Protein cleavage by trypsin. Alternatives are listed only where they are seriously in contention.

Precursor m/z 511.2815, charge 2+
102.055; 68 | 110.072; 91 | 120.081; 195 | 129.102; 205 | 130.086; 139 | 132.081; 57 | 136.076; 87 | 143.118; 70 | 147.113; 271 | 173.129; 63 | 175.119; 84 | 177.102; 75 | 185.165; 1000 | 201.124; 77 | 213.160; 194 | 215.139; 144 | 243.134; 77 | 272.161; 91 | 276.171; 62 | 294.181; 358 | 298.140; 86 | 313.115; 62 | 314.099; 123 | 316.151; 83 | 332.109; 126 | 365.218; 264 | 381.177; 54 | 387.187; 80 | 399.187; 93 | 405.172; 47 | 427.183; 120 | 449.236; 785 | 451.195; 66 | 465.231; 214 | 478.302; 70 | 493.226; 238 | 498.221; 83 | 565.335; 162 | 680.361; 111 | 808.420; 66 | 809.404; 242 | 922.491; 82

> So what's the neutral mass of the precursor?
Take the m/z, subtract 1.00728, multiply what remains by 2, and you get 1020.548 Da.

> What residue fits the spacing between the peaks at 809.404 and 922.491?
The two peaks differ by 113.087; this matches leucine or isoleucine (L/I), residue mass 113.084.

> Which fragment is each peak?
102.055: imm. E, 120.081: imm. F, 129.102: y1-H2O, 130.086: y1-NH3, 147.113: y1, 173.129: internal SL-CO, 185.165: a2, 201.124: internal SL, 213.160: b2, 215.139: internal LE-CO, 243.134: internal LE, 272.161: internal SLA, 276.171: y2-H2O, 294.181: y2, 298.140: internal N(deam)SL-H2O, 314.099: internal EN(deam)S-H2O, 316.151: internal N(deam)SL, 332.109: internal EN(deam)S, 365.218: y3, 387.187: internal N(deam)SLA, 478.302: y4, 565.335: y5, 680.361: y6, 809.404: y7, 922.491: y8

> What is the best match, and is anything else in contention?
VLEN(deam)SLAFK, probability 99%

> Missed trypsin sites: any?
None.

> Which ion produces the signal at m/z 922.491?
The ion at m/z 922.491 is y8, corresponding to the last 8 residues (LENSLAFK), charge 1+.

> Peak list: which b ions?
b2.